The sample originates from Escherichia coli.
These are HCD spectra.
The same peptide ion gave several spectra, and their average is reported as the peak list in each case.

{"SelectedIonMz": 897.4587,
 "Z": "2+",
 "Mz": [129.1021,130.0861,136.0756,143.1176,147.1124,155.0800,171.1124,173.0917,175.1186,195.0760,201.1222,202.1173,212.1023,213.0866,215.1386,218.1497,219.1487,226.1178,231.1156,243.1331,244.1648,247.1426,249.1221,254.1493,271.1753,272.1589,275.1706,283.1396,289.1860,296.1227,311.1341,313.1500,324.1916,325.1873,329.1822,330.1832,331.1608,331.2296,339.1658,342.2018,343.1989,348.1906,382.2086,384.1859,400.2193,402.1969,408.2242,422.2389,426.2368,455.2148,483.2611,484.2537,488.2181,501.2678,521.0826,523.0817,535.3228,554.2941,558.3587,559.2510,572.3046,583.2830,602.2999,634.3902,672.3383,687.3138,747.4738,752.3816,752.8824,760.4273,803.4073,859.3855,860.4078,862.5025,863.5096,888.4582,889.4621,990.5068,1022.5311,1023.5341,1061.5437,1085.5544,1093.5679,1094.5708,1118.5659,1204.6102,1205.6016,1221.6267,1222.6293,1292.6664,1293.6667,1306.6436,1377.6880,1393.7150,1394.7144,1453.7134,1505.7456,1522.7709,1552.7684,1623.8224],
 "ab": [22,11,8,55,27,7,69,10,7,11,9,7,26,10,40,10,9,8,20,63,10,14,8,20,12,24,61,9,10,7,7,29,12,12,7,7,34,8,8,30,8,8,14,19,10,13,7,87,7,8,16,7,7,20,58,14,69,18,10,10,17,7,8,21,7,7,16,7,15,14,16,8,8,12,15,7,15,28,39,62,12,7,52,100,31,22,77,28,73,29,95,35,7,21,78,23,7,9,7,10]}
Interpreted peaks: 147.1124 [y1 +K], 218.1497 [y2 +A], 275.1706 [y3 +G], 422.2389 [y4 +F], 535.3228 [y5 +I], 634.3902 [y6 +V], 747.4738 [y7 +L], 862.5025 [y8 +D], 1023.5341 [y9 +C(cm)], 1094.5708 [y10 +A], 1222.6293 [y11 +Q], 1293.6667 [y12 +A], 1394.7144 [y13 +T], 1522.7709 [y14 +Q], 1623.8224 [y15 +T], 171.1124 [b2 +AV], 272.1589 [b3 +T], 400.2193 [b4 +Q], 501.2678 [b5 +T], 572.3046 [b6 +A], 129.1021 [y1-H2O], 130.0861 [y1-NH3], 201.1222 [y2-NH3], 1204.6102 [y11-H2O], 1205.6016 [y11-NH3], 1377.6880 [y13-NH3], 1505.7456 [y14-NH3], 752.8824 [y14-H2O++], 803.4073 [y15-H2O++], 254.1493 [b3-H2O], 382.2086 [b4-H2O], 483.2611 [b5-H2O], 554.2941 [b6-H2O], 143.1176 [a2], 244.1648 [a3], 888.4582 [prec-H2O++], 155.0800 [int(TA-H2O)], 173.0917 [int(TA)], 313.1500 [int(TQT-H2O)], 329.1822 [int(VTQ)], 331.1608 [int(TQT)], 402.1969 [int(TQTA)]
Top hit: AVTQTAQAC(cm)DLVIFGAK [secure]
PTMs: carboxymethylation on C9; Elemental formula: C78H128N20O26S; Matched intensity: 58%; Source protein: Glucose-6-phosphate 1-dehydrogenase (zwf, P0AC53); Location: 2-18